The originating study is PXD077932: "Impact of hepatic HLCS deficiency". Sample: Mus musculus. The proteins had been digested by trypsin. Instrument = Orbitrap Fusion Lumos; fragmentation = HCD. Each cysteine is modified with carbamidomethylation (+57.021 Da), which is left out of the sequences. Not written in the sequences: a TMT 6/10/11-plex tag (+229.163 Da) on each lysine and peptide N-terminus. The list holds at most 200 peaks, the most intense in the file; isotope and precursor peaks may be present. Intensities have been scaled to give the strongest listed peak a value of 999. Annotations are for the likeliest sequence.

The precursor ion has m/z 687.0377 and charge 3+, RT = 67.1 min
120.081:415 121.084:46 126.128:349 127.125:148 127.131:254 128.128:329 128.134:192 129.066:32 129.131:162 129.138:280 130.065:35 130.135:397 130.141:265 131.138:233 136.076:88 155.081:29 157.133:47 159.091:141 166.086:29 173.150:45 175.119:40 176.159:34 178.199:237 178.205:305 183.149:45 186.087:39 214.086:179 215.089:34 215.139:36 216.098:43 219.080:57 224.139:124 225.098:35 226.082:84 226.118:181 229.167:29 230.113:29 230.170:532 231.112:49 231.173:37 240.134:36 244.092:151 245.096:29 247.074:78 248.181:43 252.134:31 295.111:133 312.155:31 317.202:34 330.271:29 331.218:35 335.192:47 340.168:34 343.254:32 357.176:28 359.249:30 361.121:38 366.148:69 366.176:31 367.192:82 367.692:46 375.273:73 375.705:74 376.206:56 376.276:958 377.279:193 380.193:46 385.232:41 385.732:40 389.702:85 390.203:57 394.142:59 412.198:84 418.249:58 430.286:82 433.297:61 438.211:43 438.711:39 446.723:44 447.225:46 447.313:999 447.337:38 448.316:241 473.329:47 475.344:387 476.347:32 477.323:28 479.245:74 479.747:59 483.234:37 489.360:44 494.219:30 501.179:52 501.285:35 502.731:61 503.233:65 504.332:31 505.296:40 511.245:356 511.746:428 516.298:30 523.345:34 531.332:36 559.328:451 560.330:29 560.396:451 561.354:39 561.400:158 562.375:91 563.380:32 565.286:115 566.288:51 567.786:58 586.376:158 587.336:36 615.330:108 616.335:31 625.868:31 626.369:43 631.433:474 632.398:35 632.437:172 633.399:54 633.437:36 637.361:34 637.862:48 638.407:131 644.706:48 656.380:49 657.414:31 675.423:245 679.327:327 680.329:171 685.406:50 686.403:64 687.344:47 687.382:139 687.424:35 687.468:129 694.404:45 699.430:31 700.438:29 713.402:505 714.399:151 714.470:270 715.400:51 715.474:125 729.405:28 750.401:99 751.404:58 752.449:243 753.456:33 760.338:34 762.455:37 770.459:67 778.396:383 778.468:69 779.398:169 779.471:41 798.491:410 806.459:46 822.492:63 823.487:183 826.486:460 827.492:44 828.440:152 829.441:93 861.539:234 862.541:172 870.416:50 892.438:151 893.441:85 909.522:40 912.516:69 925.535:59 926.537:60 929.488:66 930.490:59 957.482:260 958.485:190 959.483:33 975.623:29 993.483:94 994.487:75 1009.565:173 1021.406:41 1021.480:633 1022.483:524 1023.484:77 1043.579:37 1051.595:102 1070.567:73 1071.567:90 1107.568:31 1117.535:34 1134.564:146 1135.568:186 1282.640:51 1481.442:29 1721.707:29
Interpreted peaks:
y1 376.276
y2 447.313
y3 560.396
y4 631.433
y5 778.468
y6 925.535
b1 331.218
b2 418.249
b3 565.286
b4 679.327
b5 778.396
b6 892.438
b7 1021.480
b8 1134.564
y1-NH3 359.249
y2-NH3 430.286
y5-CH4SO 714.470
y6-CH4SO 861.539
b3-CH4SO 501.285
b4-CH4SO 615.330
b5-CH4SO 714.399
b6-CH4SO 828.440
b7-CH4SO 957.482
b8-CH4SO 1070.567
b8-NH3 1117.535
a5 750.401
a7 993.483
int NEI 357.176
int FM[+15.9949]A 366.148
int EIF 390.203
imm F 120.081
cleaved tag 230.170
tag reporter 126.128
tag reporter 127.125
tag reporter 127.131
tag reporter 128.128
tag reporter 128.134
tag reporter 129.131
tag reporter 129.138
tag reporter 130.135
tag reporter 130.141
tag reporter 131.138
imm F iso1 121.084
cleaved tag iso1 231.173
y1 iso1 377.279
y2 iso1 448.316
y3 iso1 561.400
b3 iso1 566.288
b4-CH4SO iso1 616.335
y4 iso1 632.437
y4 iso2 633.437
b4 iso1 680.329
b5-CH4SO iso1 715.400
y5-CH4SO iso1 715.474
a5 iso1 751.404
b5 iso1 779.398
y5 iso1 779.471
b6-CH4SO iso1 829.441
y6-CH4SO iso1 862.541
b6 iso1 893.441
y6 iso1 926.537
b7-CH4SO iso1 958.485
b7-CH4SO iso2 959.483
a7 iso1 994.487
b7 iso1 1022.483
b7 iso2 1023.484
b8-CH4SO iso1 1071.567
b8 iso1 1135.568
Rank 1: TSM[+15.9949]NVNEIFM[+15.9949]AIAK
Reliability: near certain, 99%
Not ruled out: none in contention
Modifications: oxidation on M3 and oxidation on M10
Mass error: +0.8 ppm
Bond coverage: 13 of 13
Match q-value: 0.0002
Species: Mus musculus